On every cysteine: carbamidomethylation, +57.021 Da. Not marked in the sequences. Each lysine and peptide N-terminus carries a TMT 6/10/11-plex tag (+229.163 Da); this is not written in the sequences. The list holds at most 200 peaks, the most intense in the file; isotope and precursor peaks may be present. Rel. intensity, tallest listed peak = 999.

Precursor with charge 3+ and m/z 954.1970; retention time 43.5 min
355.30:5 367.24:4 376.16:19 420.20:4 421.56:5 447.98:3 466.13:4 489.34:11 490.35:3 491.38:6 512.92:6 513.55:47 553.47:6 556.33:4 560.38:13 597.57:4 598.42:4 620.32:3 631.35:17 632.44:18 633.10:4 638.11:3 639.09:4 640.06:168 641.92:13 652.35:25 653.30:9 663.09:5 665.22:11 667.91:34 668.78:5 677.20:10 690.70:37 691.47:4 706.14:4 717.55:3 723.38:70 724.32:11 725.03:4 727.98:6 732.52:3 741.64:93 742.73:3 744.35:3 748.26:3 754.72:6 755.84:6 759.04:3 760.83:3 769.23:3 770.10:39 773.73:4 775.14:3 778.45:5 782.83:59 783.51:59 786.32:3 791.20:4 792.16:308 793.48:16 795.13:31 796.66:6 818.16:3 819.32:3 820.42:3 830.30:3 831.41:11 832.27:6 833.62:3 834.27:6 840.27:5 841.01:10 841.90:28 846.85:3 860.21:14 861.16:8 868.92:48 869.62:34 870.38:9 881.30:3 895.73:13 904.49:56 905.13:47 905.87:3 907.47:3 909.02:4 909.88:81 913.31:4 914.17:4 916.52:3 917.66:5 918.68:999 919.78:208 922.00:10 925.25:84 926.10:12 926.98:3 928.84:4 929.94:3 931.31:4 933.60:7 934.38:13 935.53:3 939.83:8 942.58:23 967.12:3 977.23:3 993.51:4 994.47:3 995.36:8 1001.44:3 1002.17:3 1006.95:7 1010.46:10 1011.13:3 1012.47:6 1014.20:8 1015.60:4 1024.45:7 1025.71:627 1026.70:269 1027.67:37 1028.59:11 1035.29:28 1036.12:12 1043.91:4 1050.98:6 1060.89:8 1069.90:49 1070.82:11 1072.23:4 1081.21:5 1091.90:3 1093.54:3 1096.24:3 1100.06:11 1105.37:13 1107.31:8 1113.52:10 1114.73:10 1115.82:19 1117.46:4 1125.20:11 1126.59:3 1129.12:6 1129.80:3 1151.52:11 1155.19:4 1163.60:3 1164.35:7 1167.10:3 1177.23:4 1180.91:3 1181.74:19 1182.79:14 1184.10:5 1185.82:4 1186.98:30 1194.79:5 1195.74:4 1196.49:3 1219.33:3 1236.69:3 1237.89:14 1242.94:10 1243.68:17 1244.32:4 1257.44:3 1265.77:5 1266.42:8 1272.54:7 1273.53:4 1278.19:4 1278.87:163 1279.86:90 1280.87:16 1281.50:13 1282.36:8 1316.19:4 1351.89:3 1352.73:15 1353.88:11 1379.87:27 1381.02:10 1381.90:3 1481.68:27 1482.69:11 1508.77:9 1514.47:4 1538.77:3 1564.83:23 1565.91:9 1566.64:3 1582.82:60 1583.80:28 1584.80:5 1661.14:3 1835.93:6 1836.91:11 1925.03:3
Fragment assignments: 513.55 -> y8++, 640.06 -> y11++, 652.35 -> b3, 653.30 -> b3 iso1, 690.70 -> y12++, 723.38 -> b4, 724.32 -> b4 iso1, 741.64 -> b12++, 782.83 -> b13-H2O++, 792.16 -> b13++, 868.92 -> b15++, 909.88 -> b16-H2O++, 918.68 -> b16++, 1025.71 -> y8, 1026.70 -> y8 iso1, 1069.90 -> y20++, 1186.98 -> b22++, 1278.87 -> y11, 1279.86 -> y11 iso1, 1379.87 -> y12, 1381.02 -> y12 iso1, 1481.68 -> b12, 1482.69 -> b12 iso1, 1564.83 -> b13-H2O, 1565.91 -> b13-H2O iso1, 1582.82 -> b13, 1583.80 -> b13 iso1
Top hit: HWVAPGGPYSAETPGVPSPIAALK
Confidence: 0.99
Mods: only the fixed ones; Elemental formula: C128[13C]8H208N30[15N]2O35; Theoretical neutral mass: 2859.5689 Da; Error: +0.1 ppm; Bond coverage: 7 of 23; Protein match: Interferon regulatory factor 2-binding protein 1 (IRF2BP1, Q8IU81); Protein positions: 404-427; Observed mass: 2859.569 Da; Order not shown by the fragments: H1-V3, P5-E12, P14-G15, P17-A22, L23-K24

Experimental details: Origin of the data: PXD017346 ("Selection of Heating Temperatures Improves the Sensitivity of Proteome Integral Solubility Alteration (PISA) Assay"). Organism(s): Homo sapiens. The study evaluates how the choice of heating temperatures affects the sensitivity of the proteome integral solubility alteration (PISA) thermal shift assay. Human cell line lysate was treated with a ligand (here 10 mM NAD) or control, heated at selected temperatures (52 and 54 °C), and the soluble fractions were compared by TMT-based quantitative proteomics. Recorded for this sample: material: cell line lysate. Proteolysis was carried out with trypsin. MS instrument: Orbitrap Fusion | fragmentation: CID. The fragment scans are low resolution (about ±0.5 m/z).